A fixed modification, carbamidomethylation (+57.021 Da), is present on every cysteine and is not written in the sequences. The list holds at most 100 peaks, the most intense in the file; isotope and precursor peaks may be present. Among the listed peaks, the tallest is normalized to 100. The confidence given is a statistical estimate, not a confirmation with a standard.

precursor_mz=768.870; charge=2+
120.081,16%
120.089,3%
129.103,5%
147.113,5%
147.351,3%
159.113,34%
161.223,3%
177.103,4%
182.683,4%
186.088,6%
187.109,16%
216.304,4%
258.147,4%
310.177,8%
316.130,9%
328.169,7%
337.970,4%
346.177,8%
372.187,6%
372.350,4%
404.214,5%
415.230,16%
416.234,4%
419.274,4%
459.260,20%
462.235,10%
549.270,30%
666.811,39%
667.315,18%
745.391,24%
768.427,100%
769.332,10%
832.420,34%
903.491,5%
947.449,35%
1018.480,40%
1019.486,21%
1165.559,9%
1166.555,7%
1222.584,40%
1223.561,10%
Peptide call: SVQGFADSPVSWEK [confident, 99%]
Molecular formula: C69H101N17O23
Calculated mass: 1535.7256 Da
Protein: Ribonuclease P protein subunit p40 (RPP40, O75818)
Organism: Homo sapiens
Measured neutral mass: 1535.725 Da
Order not shown by the fragments: S1-V2, P9-V10, W12-E13
Peak identities: 120.08 [immonium F]; 129.10 [y1-H2O]; 147.11 [y1]; 159.11 [a2]; 186.09 [int. QG]; 187.11 [b2]; 258.15 [y2-H2O]; 316.13 [int. WE]; 372.19 [b4]; 462.24 [y3]; 549.27 [y4]; 666.81 [y12-H2O++]; 667.32 [y12-H2O++ M+1]; 745.39 [y6]; 832.42 [y7]; 947.45 [y8]; 1018.48 [y9]; 1019.49 [y9 M+1]; 1165.56 [y10]; 1166.56 [y10 M+1]; 1222.58 [y11]

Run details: Sample organism: Homo sapiens. Method used for fragmentation: HCD.